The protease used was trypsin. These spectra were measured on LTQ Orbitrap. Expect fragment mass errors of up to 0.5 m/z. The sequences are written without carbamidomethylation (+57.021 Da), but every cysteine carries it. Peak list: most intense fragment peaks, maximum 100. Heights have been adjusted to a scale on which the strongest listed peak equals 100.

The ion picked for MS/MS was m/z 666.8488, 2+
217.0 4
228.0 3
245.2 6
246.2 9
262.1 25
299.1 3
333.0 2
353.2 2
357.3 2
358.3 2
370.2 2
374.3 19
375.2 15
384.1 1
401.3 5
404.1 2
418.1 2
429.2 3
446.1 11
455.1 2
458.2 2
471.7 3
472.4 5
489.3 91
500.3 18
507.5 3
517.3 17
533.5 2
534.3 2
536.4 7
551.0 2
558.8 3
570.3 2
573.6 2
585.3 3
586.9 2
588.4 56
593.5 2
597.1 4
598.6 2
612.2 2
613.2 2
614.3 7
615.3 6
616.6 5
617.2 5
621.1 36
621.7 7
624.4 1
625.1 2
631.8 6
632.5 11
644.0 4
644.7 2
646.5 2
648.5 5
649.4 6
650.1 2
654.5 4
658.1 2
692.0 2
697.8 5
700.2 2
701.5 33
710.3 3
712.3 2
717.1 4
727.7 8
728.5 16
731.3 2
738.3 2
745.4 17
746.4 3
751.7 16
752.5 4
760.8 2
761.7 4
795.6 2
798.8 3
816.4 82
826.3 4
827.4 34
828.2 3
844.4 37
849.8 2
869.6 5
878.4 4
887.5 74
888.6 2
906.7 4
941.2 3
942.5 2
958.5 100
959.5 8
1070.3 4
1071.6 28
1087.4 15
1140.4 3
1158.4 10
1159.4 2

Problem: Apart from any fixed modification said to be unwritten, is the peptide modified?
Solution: No modifications to list.

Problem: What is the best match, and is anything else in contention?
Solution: FNIAADLVDQAR
Estimated probability: 0.99
Other candidates: none

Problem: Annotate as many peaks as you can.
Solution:
ion	m/z
b2-17	245.2
y2	246.2
b2	262.1
y3	374.3
b4-17	429.2
b4	446.1
y4	489.3
b5-17	500.3
b5	517.3
y5	588.4
b6-18	614.3
b6	632.5
y6	701.5
b7-17	728.5
b7	745.4
b7 isotope	746.4
y7	816.4
b8-17	827.4
b8-17 isotope	828.2
b8	844.4
y8	887.5
y8 isotope	888.6
b9-17	942.5
y9	958.5
y10	1071.6
b10	1087.4
b11	1158.4
b11 isotope	1159.4

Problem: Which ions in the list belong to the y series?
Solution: y2, y3, y4, y5, y6, y7, y8, y9 and y10.

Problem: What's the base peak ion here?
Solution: m/z 958.5 represents y9, namely the last 9 residues (AADLVDQAR), charge 1+.